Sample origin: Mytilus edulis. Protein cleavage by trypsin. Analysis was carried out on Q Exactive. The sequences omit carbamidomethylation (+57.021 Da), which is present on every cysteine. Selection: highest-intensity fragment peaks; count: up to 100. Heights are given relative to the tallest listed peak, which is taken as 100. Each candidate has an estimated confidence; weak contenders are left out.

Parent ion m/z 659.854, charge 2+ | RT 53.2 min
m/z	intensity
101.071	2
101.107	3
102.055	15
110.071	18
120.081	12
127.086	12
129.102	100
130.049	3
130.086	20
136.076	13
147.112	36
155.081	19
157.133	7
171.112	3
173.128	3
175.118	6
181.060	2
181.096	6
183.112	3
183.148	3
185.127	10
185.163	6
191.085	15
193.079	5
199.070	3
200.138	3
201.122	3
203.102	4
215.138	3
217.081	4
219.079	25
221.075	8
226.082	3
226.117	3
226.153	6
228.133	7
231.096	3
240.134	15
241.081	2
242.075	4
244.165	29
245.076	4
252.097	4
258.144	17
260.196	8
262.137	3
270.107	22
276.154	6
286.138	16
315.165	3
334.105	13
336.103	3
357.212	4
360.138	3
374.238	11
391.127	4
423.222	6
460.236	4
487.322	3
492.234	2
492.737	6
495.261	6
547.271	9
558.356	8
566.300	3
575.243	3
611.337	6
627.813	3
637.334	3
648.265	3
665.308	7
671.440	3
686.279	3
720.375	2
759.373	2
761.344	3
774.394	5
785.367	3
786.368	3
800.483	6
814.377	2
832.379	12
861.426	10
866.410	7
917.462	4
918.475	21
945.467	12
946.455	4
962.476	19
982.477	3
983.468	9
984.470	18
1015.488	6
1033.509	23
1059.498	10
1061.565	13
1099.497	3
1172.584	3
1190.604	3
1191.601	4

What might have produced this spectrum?
KETCEIAINIK, 99%

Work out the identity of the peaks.
a1+ (101.107), immonium E (102.055), y1-H2O+ (129.102), y1-NH3+ (130.086), y1+ (147.112), b2-H2O+ (240.134), b2+ (258.144), y2+ (260.196), y3-NH3+ (357.212), y3+ (374.238), internal ETC (391.127), y4+ (487.322), y5+ (558.356), b5+ (648.265), y6+ (671.440), b6+ (761.344), y7+ (800.483), b7-H2O+ (814.377), b7+ (832.379), b8+ (945.467), b9+ (1059.498), y9+ (1061.565), b10+ (1172.584), y10+ (1190.604), y10+ M+1 (1191.601)

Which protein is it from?
Galectin domain-containing protein (MEDL_66897, A0A8S3VNS3), residues 536 to 546; it is shared, with other genes numbering 1.